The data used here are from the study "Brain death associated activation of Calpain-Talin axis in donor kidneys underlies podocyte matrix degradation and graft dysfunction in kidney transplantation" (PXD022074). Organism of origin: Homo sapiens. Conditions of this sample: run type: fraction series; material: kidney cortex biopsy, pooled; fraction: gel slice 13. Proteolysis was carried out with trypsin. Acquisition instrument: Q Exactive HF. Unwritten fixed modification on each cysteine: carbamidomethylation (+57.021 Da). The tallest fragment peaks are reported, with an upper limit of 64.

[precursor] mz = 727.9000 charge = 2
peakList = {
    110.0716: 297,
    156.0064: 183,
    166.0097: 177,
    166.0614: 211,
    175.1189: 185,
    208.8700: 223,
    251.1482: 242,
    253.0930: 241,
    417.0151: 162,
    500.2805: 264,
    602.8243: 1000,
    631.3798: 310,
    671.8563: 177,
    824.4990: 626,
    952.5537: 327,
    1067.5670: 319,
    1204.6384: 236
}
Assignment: IHHDQPVKPLDR
Match confidence: 99%
PTMs: none
Theoretical neutral mass: 1453.7790 Da
Precursor error: +4.4 ppm
Explained intensity: 72%
Cleavages seen: 6 of 11
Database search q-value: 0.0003
Measured neutral mass: 1453.785 Da
Residues whose order the peaks leave open: I1-H2, P6-K8, P9-D11
Ion assignments:
602.8243,y10^2+
824.4990,y7
952.5537,y8
1067.5670,y9
110.0716,Imm-H
500.2805,y4
251.1482,b2
253.0930,HD internal
1204.6384,y10
175.1189,y1